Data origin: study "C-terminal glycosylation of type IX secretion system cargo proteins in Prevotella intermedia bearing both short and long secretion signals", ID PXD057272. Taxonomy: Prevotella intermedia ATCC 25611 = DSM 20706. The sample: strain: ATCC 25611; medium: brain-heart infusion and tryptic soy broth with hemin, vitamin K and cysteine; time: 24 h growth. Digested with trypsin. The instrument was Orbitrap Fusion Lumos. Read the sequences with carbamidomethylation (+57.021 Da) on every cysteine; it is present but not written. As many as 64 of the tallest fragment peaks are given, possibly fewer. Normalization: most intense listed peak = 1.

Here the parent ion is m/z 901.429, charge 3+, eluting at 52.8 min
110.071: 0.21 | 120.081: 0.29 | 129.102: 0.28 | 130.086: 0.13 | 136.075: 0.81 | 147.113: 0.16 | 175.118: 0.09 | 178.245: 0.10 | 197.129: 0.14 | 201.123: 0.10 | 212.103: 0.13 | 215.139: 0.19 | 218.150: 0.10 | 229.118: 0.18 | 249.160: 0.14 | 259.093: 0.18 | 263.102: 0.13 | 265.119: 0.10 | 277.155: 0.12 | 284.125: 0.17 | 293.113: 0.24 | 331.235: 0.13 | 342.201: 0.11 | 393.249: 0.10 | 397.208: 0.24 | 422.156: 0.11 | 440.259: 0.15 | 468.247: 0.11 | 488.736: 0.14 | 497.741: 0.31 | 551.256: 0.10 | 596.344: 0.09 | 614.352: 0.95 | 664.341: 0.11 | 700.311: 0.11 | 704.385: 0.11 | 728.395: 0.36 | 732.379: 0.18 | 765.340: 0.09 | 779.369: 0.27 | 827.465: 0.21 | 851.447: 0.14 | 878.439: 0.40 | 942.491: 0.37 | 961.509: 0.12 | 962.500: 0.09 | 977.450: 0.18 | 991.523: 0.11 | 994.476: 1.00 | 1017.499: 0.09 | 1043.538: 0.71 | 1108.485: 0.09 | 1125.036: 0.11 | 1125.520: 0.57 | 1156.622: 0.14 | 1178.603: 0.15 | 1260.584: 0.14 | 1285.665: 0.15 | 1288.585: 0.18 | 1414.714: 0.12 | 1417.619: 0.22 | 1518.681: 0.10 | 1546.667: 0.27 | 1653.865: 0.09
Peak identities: [(147.113, "y1+ +K"), (218.150, "y2+ +A"), (331.235, "y3+ +L"), (614.352, "y6+ +PGE"), (728.395, "y7+ +N"), (827.465, "y8+ +V"), (942.491, "y9+ +D"), (1043.538, "y10+ +T"), (1156.622, "y11+ +I"), (1285.665, "y12+ +E"), (1414.714, "y13+ +E"), (732.379, "b6+"), (994.476, "b8+ +FD"), (497.741, "b8++"), (1125.520, "b9+ +M"), (1288.585, "b10+ +Y"), (1417.619, "b11+ +E"), (1546.667, "b12+ +E"), (129.102, "y1-H2O+"), (130.086, "y1-NH3+"), (201.123, "y2-NH3+"), (596.344, "y6-H2O+"), (977.450, "b8-NH3+"), (488.736, "b8-H2O++"), (1108.485, "b9-NH3+"), (700.311, "b11-H2O++"), (704.385, "a6+"), (1260.584, "a10+"), (197.129, "internal-IT-H2O"), (212.103, "internal-NP"), (215.139, "internal-IT"), (259.093, "internal-EE"), (263.102, "internal-FD"), (265.119, "internal-YE-CO"), (284.125, "internal-PGE"), (293.113, "internal-YE"), (397.208, "internal-PGEL"), (422.156, "internal-YEE"), (468.247, "internal-PGELA"), (120.081, "imm F"), (136.075, "imm Y")]
Best match: QRYGNLFDMYEEITDVNPGELAK
Chance of being right: 0.99
Calculated monoisotopic mass: 2701.2694 Da
Matched intensity: 77%
Cleavages seen: 14 of 22
Measured neutral mass: 2701.265 Da